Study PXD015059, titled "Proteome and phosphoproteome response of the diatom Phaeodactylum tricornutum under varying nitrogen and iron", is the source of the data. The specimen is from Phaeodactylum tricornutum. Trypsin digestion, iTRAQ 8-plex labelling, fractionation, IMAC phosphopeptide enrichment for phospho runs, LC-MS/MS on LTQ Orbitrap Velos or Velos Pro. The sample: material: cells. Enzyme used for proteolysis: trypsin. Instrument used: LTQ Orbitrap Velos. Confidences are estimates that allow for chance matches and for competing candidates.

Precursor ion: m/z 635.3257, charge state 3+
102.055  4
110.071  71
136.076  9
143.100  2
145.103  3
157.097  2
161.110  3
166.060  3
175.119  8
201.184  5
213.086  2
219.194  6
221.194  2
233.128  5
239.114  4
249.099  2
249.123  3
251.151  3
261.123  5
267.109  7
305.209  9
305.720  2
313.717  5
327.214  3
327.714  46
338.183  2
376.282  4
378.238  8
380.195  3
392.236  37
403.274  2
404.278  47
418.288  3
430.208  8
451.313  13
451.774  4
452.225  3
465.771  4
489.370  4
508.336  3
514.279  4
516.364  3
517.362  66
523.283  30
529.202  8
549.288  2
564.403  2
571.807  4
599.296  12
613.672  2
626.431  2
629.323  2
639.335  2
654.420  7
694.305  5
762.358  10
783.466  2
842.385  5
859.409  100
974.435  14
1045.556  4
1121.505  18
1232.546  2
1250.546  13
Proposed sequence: [iTRAQ8plex]-VIHEFDPYFNYR
P(correct): 99%
Elemental formula: C84[13C]7H126N21[15N]O23
Precursor mass error: -1.0 ppm
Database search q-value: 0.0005
Species: Phaeodactylum tricornutum
Observed mass: 1902.955 Da
Annotated peaks: 859.409 y6, 110.071 H immonium, 517.362 b2, 404.278 b1, 327.714 b3^2+, 392.236 b4^2+, 523.283 b6^2+, 1121.505 y8, 974.435 y7, 1250.546 y9, 599.296 y4, 762.358 y5, 136.076 Y immonium, 430.208 y6^2+, 529.202 internal HEFD, 175.119 y1, 654.420 b3, 267.109 internal HE, 233.128 internal PY-CO, 694.305 y10^2+, 842.385 y6-NH3, 261.123 internal PY, 489.370 a2, 571.807 b7^2+, 376.282 a1, 465.771 b5^2+, 102.055 E immonium, 514.279 b6-H2O^2+, 1045.556 b6, 239.114 internal HE-CO, 251.151 internal IH, 380.195 internal IHE, 452.225 y3, 783.466 b4, 213.086 internal DP, 629.323 prec-H2O^3+, 1232.546 y9-H2O, 626.431 a3, 338.183 y2, 249.099 internal HE-H2O